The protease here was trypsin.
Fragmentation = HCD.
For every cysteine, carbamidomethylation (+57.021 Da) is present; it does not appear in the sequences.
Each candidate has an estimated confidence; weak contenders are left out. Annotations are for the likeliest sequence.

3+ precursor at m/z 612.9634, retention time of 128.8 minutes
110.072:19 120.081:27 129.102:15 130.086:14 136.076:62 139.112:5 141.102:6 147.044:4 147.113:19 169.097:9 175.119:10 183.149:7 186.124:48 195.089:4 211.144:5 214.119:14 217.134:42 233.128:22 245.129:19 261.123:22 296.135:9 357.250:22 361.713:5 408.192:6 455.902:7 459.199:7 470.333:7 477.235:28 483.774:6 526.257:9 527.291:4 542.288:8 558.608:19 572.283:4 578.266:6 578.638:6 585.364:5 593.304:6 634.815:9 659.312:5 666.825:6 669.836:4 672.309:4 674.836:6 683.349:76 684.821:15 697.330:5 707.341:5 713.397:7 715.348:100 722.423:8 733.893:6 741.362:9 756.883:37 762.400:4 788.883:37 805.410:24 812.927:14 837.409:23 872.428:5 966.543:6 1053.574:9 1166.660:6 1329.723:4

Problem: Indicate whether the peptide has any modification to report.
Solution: Yes, specifically oxidation on M5.

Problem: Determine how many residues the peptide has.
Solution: Residue count: 14.

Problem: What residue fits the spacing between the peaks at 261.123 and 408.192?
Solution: Between the peaks lies a gap of 147.069, matching phenylalanine (F), for which the residue mass is 147.068.

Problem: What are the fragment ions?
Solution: 715.348 y11++ | 683.349 y11-CH4SO++ | 136.076 imm(Y) | 788.883 y12++ | 756.883 y12-CH4SO++ | 477.235 y11+++ | 120.081 imm(F) | 805.410 y13-CH4SO++ | 837.409 y13++ | 233.128 a2 | 261.123 b2 | 558.608 y13+++ | 175.119 y1 | 526.257 y12+++ | 713.397 y5 | 593.304 y9++ | 666.825 y10++ | 408.192 b3

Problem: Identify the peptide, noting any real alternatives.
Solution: YPFPM[Oxidation]SNRDYVYLR, firm
Probably mixed in: NVTGHYISPFHDIPLK/3 at m/z 613.33, with 147.113 y1 | 214.119 b2 | 357.250 y3 | 470.333 y4 | 585.364 y5 | 672.309 b6 | 722.423 y6 | 872.428 b8 | 966.543 y8 | 1053.574 y9 | 1166.660 y10 | 1329.723 y11